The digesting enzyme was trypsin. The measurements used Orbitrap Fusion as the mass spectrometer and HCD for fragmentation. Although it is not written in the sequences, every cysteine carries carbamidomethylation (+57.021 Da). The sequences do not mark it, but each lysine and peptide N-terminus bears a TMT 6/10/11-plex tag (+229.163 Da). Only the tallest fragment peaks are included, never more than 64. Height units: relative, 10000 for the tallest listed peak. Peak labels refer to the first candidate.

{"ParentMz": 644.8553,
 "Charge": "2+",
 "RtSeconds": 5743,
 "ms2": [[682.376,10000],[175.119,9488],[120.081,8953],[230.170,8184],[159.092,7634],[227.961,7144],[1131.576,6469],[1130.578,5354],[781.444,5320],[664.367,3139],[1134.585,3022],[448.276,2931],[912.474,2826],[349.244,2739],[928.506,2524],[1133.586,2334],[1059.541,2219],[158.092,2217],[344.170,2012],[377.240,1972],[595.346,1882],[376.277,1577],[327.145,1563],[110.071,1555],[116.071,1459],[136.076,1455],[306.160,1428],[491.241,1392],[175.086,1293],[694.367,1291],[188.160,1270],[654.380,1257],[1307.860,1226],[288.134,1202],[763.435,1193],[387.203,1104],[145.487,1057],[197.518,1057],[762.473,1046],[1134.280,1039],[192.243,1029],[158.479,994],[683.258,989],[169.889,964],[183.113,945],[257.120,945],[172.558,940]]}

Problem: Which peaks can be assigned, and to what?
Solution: 175.119 y1, 694.367 y5, 912.474 y7, 377.240 b1, 448.276 b2, 595.346 b3, 682.376 b4, 781.444 b5, 928.506 b6, 158.092 y1-NH3, 344.170 y2-NH3, 491.241 y3-NH3, 664.367 b4-H2O, 763.435 b5-H2O, 349.244 a1, 654.380 a4, 120.081 immonium F, 159.092 immonium W, 230.170 cleaved tag

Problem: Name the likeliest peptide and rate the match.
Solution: FAFSVFWR
Reliability: confident

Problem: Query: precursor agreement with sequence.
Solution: The m/z should be 644.8556 in theory, so the error is -0.5 ppm.

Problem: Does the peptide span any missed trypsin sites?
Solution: Zero.

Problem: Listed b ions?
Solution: b1, b2, b3, b4, b5 and b6.

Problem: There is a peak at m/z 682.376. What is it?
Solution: The annotation at m/z 682.376 is b4, which stands for the first 4 residues (FAFS), charge 1+.